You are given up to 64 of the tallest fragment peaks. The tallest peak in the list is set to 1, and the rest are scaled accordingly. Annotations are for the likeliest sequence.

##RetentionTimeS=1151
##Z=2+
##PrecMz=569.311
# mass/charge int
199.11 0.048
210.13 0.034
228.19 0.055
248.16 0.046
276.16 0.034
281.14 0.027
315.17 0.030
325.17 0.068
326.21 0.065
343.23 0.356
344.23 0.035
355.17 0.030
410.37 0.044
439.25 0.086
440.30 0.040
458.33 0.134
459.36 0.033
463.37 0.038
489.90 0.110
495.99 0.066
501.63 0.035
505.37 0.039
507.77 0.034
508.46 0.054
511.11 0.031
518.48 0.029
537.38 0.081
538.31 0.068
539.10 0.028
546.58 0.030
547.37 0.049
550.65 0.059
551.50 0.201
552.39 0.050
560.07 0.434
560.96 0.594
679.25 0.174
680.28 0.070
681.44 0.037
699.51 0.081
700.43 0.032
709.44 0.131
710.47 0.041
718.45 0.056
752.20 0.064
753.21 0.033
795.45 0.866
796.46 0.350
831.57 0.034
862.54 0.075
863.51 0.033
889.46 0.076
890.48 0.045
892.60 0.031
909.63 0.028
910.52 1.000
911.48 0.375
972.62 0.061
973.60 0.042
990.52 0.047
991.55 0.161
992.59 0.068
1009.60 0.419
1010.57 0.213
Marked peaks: b2-18 (210.13), b2 (228.19), y2 (276.16), a3 (315.17), b3-18 (325.17), b3 (343.23), y3 (439.25), y4 (538.31), prec-18^2 (560.07), b7 (699.51), b7 13C (700.43), y7 (795.45), y7 13C (796.46), b8 (862.54), b8 13C (863.51), y8 (910.52), y8 13C (911.48), b9 (991.55), y9 (1009.60), y9 13C (1010.57)
Best candidate: KVN[Deamidated]GTVVYEK
Posterior probability: 99%
Elemental formula: C51H84N12O17 | Share of listed intensity explained: 61% | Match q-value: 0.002 | Measured neutral mass: 1136.607 Da | Residues the ladder does not order: G4-V6

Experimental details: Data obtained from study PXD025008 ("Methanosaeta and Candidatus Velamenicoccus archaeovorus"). Digestion enzyme: trypsin. Acquisition: CID on LTQ Orbitrap Velos. Fragment masses are of low resolution, good to about 0.5 m/z.